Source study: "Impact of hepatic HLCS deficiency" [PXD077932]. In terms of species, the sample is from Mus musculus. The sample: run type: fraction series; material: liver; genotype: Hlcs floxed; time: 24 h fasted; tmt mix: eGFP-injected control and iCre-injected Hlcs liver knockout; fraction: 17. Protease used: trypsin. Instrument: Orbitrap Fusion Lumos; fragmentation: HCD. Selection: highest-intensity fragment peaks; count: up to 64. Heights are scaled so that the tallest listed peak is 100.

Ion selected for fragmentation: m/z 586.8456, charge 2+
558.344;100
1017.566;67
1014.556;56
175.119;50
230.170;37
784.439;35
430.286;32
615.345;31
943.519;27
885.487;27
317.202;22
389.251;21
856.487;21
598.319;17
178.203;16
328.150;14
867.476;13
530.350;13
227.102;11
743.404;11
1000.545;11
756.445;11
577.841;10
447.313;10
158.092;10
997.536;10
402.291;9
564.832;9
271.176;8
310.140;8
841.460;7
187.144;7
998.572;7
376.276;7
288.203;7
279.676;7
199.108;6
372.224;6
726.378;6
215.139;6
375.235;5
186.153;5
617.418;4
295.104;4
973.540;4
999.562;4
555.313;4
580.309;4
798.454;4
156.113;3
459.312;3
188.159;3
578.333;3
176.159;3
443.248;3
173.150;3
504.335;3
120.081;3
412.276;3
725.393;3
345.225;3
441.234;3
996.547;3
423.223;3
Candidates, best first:
1) [TMT6plex]-SLQPETLR | 99%
Mods: a TMT 6/10/11-plex tag on the N-terminus
Formula: C48[13C]4H90N13[15N]O16
Theoretical neutral mass: 1171.6764 Da
Matched intensity: 65%
Cleavages seen: 6 of 7
Observed mass: 1171.677 Da
Ion assignments:
| m/z | ion |
|---|---|
| 158.092 | y1-NH3 |
| 175.119 | y1 |
| 187.144 | int. TL-CO |
| 199.108 | int. PE-CO |
| 215.139 | int. TL |
| 227.102 | int. PE |
| 230.170 | cleaved tag |
| 271.176 | y2-NH3 |
| 288.203 | y2 |
| 310.140 | int. PET-H2O |
| 317.202 | b1 |
| 328.150 | int. PET |
| 372.224 | y3-NH3 |
| 389.251 | y3 |
| 402.291 | a2 |
| 412.276 | b2-H2O |
| 430.286 | b2 |
| 441.234 | int. PETL |
| 530.350 | a3 |
| 558.344 | b3 |
| 577.841 | prec-H2O²⁺ |
| 578.333 | prec-NH3²⁺ |
| 598.319 | y5-NH3 |
| 615.345 | y5 |
| 725.393 | y6-H2O |
| 726.378 | y6-NH3 |
| 743.404 | y6 |
| 756.445 | a5 |
| 784.439 | b5 |
| 856.487 | y7 |
| 867.476 | b6-H2O |
| 885.487 | b6 |
| 998.572 | b7 |